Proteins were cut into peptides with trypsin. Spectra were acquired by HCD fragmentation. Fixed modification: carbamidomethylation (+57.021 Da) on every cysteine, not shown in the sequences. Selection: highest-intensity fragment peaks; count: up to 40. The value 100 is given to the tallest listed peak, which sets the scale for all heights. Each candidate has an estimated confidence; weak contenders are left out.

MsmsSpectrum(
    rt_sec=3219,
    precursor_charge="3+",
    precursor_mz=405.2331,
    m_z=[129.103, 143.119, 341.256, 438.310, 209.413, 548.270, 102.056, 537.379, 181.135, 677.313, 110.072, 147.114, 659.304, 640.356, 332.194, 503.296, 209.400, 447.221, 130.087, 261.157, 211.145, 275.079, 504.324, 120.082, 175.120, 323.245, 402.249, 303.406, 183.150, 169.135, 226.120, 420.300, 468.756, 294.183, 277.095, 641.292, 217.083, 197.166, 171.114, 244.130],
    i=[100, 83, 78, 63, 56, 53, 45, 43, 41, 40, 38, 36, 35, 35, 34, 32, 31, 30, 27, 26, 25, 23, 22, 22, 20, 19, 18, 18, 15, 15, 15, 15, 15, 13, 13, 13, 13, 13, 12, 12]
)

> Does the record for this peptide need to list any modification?
No, none to report.

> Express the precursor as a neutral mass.
The calculation (m/z − 1.00728) × 3 returns 1212.677 Da.

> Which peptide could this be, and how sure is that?
KVIPVETDANK (confidence 0.99)

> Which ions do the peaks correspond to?
- y1-H2O, 129.10
- b3, 341.26
- b4, 438.31
- y5, 548.27
- immonium E, 102.06
- b5, 537.38
- y6, 677.31
- y1, 147.11
- y6-H2O, 659.30
- y3, 332.19
- y4, 447.22
- y1-NH3, 130.09
- y2, 261.16
- b2-NH3, 211.15
- b3-H2O, 323.25
- b4-H2O, 420.30
- b9-NH3²⁺, 468.76
- internal TD, 217.08
- y2-NH3, 244.13

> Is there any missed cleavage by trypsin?
The chain stayed uncut after K1, which makes 1.

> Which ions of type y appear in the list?
y1, y2, y3, y4, y5 and y6.

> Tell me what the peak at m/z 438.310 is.
m/z 438.310 = b4; the first 4 residues (KVIP), charge 1+.

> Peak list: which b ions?
b3, b4 and b5.